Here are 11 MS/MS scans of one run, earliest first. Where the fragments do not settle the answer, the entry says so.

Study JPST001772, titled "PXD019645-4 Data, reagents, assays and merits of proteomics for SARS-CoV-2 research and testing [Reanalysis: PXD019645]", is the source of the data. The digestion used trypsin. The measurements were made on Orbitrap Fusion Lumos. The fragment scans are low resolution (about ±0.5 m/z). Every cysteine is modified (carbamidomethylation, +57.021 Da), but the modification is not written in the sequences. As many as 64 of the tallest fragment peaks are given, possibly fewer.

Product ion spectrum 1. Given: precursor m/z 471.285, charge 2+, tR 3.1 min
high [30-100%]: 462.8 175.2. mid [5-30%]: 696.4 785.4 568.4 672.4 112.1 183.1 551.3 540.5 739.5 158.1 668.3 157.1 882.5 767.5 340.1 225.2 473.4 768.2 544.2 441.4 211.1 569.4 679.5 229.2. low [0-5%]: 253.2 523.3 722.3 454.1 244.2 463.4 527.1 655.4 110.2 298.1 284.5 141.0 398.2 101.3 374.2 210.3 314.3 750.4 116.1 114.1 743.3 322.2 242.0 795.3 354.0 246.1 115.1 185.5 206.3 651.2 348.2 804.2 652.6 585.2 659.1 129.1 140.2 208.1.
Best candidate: RLQAVQAR
Assignment confidence: firm
Monoisotopic mass: 940.5566 Da; Intensity explained: 62%; Neutral mass: 940.555 Da; Stretches of unproven order: none
Ions assigned: y1 = 175.2, y2 = 246.1, y3 = 374.2, y4 = 473.4, y6 = 672.4, y7 = 785.4, b3 = 398.2, b5 = 568.4, b6 = 696.4, b7 = 767.5, y1-H2O = 157.1, y1-NH3 = 158.1, y2-NH3 = 229.2, y6-NH3 = 655.4, b2-NH3 = 253.2, b5-NH3 = 551.3, b6-NH3 = 679.5, b7-NH3 = 750.4, a1 = 129.1, a7 = 739.5, precursor-H2O^2+ = 462.8, b5 isotope = 569.4

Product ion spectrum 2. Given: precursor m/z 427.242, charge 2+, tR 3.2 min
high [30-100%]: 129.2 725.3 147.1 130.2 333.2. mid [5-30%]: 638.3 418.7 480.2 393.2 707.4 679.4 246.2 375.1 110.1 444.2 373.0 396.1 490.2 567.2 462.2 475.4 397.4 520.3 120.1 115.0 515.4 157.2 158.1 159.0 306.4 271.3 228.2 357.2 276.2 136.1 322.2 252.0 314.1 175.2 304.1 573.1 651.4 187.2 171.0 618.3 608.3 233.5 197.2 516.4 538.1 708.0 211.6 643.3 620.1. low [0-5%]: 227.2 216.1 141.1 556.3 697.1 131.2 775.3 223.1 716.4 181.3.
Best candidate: KSASFSVK
Assignment confidence: firm
Monoisotopic mass: 852.4705 Da; Intensity explained: 50%; Neutral mass: 852.469 Da; Stretches of unproven order: none
Ions assigned: y1 = 147.1, y2 = 246.2, y3 = 333.2, y4 = 480.2, y5 = 567.2, y6 = 638.3, y7 = 725.3, b2 = 216.1, b6 = 608.3, b7 = 707.4, y1-H2O = 129.2, y2-H2O = 228.2, y4-H2O = 462.2, b4-NH3 = 357.2, a7 = 679.4, Imm-F = 120.1

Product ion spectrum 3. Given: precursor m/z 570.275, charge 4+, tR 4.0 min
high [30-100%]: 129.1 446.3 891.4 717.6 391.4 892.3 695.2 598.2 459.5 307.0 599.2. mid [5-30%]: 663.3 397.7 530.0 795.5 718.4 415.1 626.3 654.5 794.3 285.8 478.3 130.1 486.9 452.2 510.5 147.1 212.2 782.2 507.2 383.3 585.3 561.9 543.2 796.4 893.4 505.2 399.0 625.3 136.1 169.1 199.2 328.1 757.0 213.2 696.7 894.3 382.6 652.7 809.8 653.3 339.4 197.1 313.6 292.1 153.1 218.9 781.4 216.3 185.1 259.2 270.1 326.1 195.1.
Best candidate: RPMGQM[Oxidation]KPDDSKPPVYGACK
Assignment confidence: tentative
Other possibilities: RPM[Oxidation]GQMKPDDSKPPVYGACK (tentative)
Neutral mass: 2277.071 Da
Ions assigned under the best match: y1 = 147.1, y2 = 307.0, y5 = 598.2, y7 = 794.3, y7^2+ = 397.7, y8 = 891.4, y13^2+ = 717.6, y14^2+ = 781.4, b5^2+ = 285.8, b10^3+ = 391.4, a1 or y1-H2O = 129.1, y12^3+ or y8^2+ = 446.3, Imm-Y = 136.1

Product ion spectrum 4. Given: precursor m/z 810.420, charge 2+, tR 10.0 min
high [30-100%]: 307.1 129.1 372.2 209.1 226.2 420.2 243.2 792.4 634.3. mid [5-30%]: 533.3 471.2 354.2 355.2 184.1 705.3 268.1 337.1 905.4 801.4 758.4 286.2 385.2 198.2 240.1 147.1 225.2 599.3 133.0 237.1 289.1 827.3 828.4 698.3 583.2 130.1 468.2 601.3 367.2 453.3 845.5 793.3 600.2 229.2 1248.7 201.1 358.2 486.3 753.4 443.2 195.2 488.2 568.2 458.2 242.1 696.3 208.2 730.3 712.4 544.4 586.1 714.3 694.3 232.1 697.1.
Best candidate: NKEVEDLSATLLCK
Assignment confidence: firm
Monoisotopic mass: 1618.8236 Da; Intensity explained: 62%; Neutral mass: 1618.825 Da; Stretches of unproven order: none
Ions assigned: y1 = 147.1, y2 = 307.1, y3 = 420.2, y4 = 533.3, y5 = 634.3, y6 = 705.3, y7 = 792.4, y8 = 905.4, y11 = 1248.7, y13^2+ = 753.4, b2 = 243.2, b3 = 372.2, b4 = 471.2, b5 = 600.2, b8^2+ = 458.2, b10^2+ = 544.4, y1-H2O = 129.1, y2-H2O = 289.1, b2-H2O = 225.2, b2-NH3 = 226.2, b3-H2O = 354.2, b5-NH3 = 583.2, b6-NH3 = 698.3, a4 = 443.2, b4-H2O or y8^2+ = 453.3, precursor-H2O^2+ = 801.4, y7 isotope = 793.3

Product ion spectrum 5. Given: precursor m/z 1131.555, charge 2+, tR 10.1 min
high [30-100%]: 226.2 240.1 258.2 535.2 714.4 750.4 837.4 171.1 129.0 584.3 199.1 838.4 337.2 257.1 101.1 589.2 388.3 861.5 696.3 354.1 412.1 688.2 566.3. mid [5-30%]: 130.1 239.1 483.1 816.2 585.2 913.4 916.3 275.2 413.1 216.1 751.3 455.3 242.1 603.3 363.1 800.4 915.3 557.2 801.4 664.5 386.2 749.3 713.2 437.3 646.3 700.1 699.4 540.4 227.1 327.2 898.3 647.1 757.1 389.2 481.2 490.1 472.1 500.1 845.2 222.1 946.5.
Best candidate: TPQKEESDVPQWSSQFLQK
Assignment confidence: firm
Monoisotopic mass: 2261.0964 Da; Intensity explained: 36%; Neutral mass: 2261.095 Da; Stretches of unproven order: T1-P2, S7-D8, V9-W12, S14-Q15, Q18-K19
Ions assigned: y2 = 275.2, y3 = 388.3, y4 = 535.2, y6 = 750.4, y7 = 837.4, b2 = 199.1, b3 = 327.2, b4 = 455.3, b5 = 584.3, b6 = 713.2, b8 = 915.3, y1-H2O = 129.0, y2-H2O = 257.1, y5-NH3 = 646.3, b4-H2O = 437.3, b5-H2O = 566.3, b6-NH3 = 696.3, b8-NH3 = 898.3, a2 = 171.1, b7 or b14^2+ = 800.4, y6 isotope = 751.3

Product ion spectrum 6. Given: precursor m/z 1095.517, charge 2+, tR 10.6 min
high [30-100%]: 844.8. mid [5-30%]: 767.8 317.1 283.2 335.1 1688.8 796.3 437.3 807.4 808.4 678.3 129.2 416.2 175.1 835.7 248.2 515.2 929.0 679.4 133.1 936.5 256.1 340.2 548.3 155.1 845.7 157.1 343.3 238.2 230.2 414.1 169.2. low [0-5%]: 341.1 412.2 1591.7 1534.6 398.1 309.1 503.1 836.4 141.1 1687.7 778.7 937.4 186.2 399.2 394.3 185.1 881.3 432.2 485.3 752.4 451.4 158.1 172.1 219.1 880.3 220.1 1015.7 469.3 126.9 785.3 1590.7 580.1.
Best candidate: CSSPAPGPGKEWEEYVQIR
Assignment confidence: firm
Monoisotopic mass: 2189.0212 Da; Intensity explained: 57%; Neutral mass: 2189.019 Da; Stretches of unproven order: P8-W12, Q17-I18
Ions assigned: y1 = 175.1, y3 = 416.2, y4 = 515.2, y5 = 678.3, y6 = 807.4, y7 = 936.5, y12^2+ = 767.8, y13 = 1590.7, y13^2+ = 796.3, y14 = 1687.7, y14^2+ = 844.8, y18^2+ = 1015.7, b2 = 248.2, b3 = 335.1, b4 = 432.2, b5 = 503.1, y1-H2O = 157.1, y3-H2O = 398.1, b2-H2O = 230.2, b3-H2O = 317.1, b4-H2O = 414.1, b5-H2O = 485.3, a1 = 133.1, y7 isotope = 937.4

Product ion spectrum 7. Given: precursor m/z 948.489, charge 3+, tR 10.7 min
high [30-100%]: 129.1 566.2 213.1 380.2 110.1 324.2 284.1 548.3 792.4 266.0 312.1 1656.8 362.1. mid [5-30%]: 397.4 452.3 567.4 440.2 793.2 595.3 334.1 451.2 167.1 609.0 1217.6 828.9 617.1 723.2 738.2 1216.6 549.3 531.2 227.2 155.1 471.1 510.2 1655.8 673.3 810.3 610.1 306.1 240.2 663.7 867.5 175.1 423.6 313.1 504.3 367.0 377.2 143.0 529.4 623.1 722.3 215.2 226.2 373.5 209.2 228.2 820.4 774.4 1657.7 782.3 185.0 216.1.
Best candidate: ELHADPEPSVIPDVKPGASSSLLSQNR
Assignment confidence: firm
Monoisotopic mass: 2842.4461 Da; Intensity explained: 44%; Neutral mass: 2842.445 Da; Stretches of unproven order: E1-H3, P6-E7, P8-I11, P12-D13, P16-L22, Q25-N26
Ions assigned: y1 = 175.1, y3^2+ = 209.2, y4 = 504.3, y5 = 617.1, y12 = 1216.6, y12^2+ = 609.0, y13^2+ = 673.3, y14^2+ = 722.3, y16 = 1655.8, y16^2+ = 828.9, b3 = 380.2, b4 = 451.2, b4^2+ = 226.2, b5 = 566.2, b5^2+ = 284.1, b7 = 792.4, b3-H2O = 362.1, b5-H2O = 548.3, b7-H2O = 774.4, a2 = 215.2, Imm-H = 110.1, b5-H2O isotope = 549.3, b5 isotope = 567.4, b7 isotope = 793.2

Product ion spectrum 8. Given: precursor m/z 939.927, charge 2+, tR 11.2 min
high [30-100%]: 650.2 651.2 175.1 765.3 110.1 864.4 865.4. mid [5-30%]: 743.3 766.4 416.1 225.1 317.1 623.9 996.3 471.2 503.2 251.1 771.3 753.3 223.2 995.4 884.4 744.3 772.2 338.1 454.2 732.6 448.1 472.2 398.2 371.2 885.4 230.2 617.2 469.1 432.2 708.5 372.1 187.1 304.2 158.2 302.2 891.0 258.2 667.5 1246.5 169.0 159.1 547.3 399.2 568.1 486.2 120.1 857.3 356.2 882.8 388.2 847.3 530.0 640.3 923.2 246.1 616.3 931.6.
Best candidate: VSDNMSHLMVDFAQER
Assignment confidence: firm
Monoisotopic mass: 1877.8400 Da; Intensity explained: 53%; Neutral mass: 1877.839 Da; Stretches of unproven order: V1-S2, S6-H7
Ions assigned: y1 = 175.1, y2 = 304.2, y3 = 432.2, y4 = 503.2, y5 = 650.2, y6 = 765.3, y7 = 864.4, y8 = 995.4, b2 = 187.1, b3 = 302.2, b4 = 416.1, b5 = 547.3, b7 = 771.3, b8 = 884.4, y4-NH3 = 486.2, y7-NH3 = 847.3, b2-H2O = 169.0, b4-H2O = 398.2, b5-NH3 = 530.0, b6-H2O = 616.3, b6-NH3 = 617.2, b7-H2O = 753.3, a4 = 388.2, a7 = 743.3, Imm-H = 110.1, Imm-F = 120.1, y6 isotope = 766.4, b8 isotope = 885.4

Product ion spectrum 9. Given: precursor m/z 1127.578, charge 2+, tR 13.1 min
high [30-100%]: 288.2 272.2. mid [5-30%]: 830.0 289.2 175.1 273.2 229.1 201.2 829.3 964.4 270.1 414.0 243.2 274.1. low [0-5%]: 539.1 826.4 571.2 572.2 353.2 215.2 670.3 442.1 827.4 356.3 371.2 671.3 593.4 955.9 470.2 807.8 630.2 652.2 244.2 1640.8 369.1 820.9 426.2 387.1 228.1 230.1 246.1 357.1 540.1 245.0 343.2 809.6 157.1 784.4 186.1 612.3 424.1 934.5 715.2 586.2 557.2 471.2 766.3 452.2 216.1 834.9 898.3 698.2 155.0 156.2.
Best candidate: DLVPGDTVCLSVGDRVPADLR
Assignment confidence: good
Monoisotopic mass: 2253.1423 Da; Intensity explained: 44%; Neutral mass: 2253.141 Da; Stretches of unproven order: D1-L2, V3-D6, T7-D14, R15-V16, P17-D19
Ions assigned: y1 = 175.1, y2 = 288.2, y5 = 571.2, y7 = 826.4, y15^2+ = 829.3, b2 = 229.1, y2-H2O = 270.1, y6-H2O = 652.2, y15-NH3 = 1640.8, a2 = 201.2

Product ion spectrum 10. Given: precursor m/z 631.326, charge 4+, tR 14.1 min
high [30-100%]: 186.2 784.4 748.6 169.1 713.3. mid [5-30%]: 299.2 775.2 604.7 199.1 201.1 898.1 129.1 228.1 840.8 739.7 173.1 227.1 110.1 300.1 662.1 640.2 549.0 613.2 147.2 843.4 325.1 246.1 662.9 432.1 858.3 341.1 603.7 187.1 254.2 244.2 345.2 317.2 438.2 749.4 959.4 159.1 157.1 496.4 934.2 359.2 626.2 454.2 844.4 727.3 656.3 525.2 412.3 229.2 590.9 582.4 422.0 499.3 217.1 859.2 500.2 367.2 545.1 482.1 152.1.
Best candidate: GQILSSAADIAATVQHTMACHLVK
Assignment confidence: firm
Monoisotopic mass: 2521.2781 Da; Intensity explained: 55%; Neutral mass: 2521.275 Da; Stretches of unproven order: G1-Q2, S6-A8, T13-Q15
Ions assigned: y1 = 147.2, y2 = 246.1, y3 = 359.2, y4 = 496.4, y5 = 656.3, y6 = 727.3, y7 = 858.3, y8 = 959.4, y9^2+ = 549.0, y12^2+ = 713.3, y13^2+ = 748.6, y14^2+ = 784.4, y15^2+ = 840.8, y16^2+ = 898.1, b2 = 186.2, b3 = 299.2, b4 = 412.3, b5 = 499.3, b9 = 843.4, y1-H2O = 129.1, y2-H2O = 228.1, b2-NH3 = 169.1, Imm-H = 110.1, b9 isotope = 844.4, y7 isotope = 859.2

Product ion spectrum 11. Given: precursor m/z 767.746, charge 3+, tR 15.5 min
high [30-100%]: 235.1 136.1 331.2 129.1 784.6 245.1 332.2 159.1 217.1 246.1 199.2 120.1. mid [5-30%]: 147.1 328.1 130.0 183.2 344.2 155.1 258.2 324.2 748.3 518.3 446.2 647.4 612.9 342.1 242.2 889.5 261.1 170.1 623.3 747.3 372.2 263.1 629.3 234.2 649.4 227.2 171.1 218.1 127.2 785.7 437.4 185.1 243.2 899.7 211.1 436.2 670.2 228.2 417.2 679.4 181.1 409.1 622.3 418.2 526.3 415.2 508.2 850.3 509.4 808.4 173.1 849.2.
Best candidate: VYGPSTEPLLLLEEIEKENK
Assignment confidence: firm
Monoisotopic mass: 2300.2151 Da; Intensity explained: 36%; Neutral mass: 2300.216 Da; Stretches of unproven order: V1-Y2, G3-P4, P8-L9, L10-E13, E14-I15, K17-E18
Ions assigned: y1 = 147.1, y2 = 261.1, y4 = 518.3, y5 = 647.4, y7 = 889.5, y11^2+ = 679.4, y13^2+ = 784.6, y14^2+ = 849.2, y15^2+ = 899.7, b2 = 263.1, b4 = 417.2, y1-H2O = 129.1, b2-H2O = 245.1, a2 = 235.1, y5-H2O or y16^3+ = 629.3, Imm-Y = 136.1